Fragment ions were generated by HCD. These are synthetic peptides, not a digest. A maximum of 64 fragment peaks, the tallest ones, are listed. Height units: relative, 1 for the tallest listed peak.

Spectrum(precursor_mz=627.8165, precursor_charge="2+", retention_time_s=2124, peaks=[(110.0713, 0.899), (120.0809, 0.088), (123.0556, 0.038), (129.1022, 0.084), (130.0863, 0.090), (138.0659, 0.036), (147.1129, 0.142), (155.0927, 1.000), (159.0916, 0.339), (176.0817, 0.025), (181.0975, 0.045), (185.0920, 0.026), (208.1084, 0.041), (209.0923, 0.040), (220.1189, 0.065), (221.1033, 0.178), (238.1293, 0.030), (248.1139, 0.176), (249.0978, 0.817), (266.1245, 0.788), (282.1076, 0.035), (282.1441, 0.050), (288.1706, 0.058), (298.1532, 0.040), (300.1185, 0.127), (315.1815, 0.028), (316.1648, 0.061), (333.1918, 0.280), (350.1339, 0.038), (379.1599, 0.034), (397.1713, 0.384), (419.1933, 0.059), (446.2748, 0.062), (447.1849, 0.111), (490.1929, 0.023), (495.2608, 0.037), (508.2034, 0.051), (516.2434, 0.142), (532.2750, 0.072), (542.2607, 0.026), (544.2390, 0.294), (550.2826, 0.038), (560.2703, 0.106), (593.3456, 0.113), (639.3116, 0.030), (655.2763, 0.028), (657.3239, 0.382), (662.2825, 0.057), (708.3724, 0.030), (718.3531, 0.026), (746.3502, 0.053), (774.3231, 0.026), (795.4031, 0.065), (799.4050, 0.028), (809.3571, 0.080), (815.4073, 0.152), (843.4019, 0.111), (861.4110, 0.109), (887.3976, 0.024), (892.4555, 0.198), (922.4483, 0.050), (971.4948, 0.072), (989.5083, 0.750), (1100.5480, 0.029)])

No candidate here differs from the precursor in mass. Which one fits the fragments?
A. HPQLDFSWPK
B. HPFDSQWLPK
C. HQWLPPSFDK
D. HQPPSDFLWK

D
The b and y ion matches total 2 for A, 1 for B, 4 for C and 13 for D.

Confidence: very high
Fragment matches: 110.0713 is immonium H; 120.0809 is immonium F; 129.1022 is y(1)-H2O; 130.0863 is y(1)-NH3; 147.1129 is y(1); 159.0916 is immonium W; 185.0920 is int PS; 238.1293 is a(2); 248.1139 is b(2)-H2O; 249.0978 is b(2)-NH3; 266.1245 is b(2); 282.1076 is int PSD-H2O; 282.1441 is int PPS; 300.1185 is int PSD; 315.1815 is y(2)-H2O; 316.1648 is y(2)-NH3; 333.1918 is y(2); 350.1339 is int SDF; 397.1713 is int PPSD; 446.2748 is y(3); 447.1849 is int PSDF; 495.2608 is y(8)++; 544.2390 is int PPSDF; 550.2826 is y(9)-H2O++; 560.2703 is int PSDFL; 593.3456 is y(4); 657.3239 is int PPSDFL; 662.2825 is b(6); 708.3724 is y(5); 746.3502 is int PSDFLW; 795.4031 is y(6); 809.3571 is b(7); 892.4555 is y(7); 922.4483 is b(8); 971.4948 is y(8)-H2O; 989.5083 is y(8); 1100.5480 is y(9)-NH3